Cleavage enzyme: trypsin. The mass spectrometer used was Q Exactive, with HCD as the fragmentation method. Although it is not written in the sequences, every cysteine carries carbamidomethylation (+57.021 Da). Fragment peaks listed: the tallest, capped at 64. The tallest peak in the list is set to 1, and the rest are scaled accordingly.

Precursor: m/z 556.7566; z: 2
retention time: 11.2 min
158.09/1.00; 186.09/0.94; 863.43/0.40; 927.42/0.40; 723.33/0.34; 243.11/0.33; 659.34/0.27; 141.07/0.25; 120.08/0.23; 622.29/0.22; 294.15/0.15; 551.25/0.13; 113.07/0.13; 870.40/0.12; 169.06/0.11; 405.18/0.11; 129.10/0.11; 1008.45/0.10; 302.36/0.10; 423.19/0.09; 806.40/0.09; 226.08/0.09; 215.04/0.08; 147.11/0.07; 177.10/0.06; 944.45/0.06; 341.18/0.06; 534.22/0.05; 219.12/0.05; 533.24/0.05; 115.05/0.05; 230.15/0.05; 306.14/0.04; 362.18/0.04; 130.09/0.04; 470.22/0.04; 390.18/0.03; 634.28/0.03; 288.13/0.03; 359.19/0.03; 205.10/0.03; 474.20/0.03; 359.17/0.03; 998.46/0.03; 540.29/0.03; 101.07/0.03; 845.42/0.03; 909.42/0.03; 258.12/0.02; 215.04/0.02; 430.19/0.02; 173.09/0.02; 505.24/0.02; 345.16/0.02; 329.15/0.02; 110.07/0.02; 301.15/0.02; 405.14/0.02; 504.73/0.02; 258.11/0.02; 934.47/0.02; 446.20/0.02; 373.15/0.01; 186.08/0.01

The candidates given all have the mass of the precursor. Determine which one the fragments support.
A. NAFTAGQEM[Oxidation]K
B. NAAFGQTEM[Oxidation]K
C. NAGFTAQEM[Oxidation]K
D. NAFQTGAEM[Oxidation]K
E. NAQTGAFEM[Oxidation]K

NAGFTAQEM[Oxidation]K, option C. Series b and y, matched ions: 8 for A, 6 for B, 12 for C, 7 for D and 6 for E.

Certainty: 0.99
Peak annotations:
ion	m/z
Imm-Q	101.07
Imm-F	120.08
y1-H2O	129.10
y1-NH3	130.09
y1	147.11
a2	158.09
b2-NH3	169.06
int(TA)	173.09
int(GF-CO)	177.10
b2	186.09
int(GF)	205.10
b3-NH3	226.08
y2-CH4SO	230.15
b3	243.11
int(QE)	258.11
int(GFT-H2O)	288.13
y2	294.15
int(TAQ)	301.15
int(GFT)	306.14
int(AQE)	329.15
y3-CH4SO	359.19
a4	362.18
b4-NH3	373.15
b4	390.18
int(QEM[Oxidation])	405.14
y3-H2O	405.18
y3	423.19
int(TAQE)	430.19
b5-NH3	474.20
y4-H2O	533.24
y4-NH3	534.22
y4	551.25
y5	622.29
y6-CH4SO	659.34
y6	723.33
y7-CH4SO	806.40
y8-CH4SO	863.43
y7	870.40
y8-H2O	909.42
y8	927.42
y9-CH4SO	934.47
y9	998.46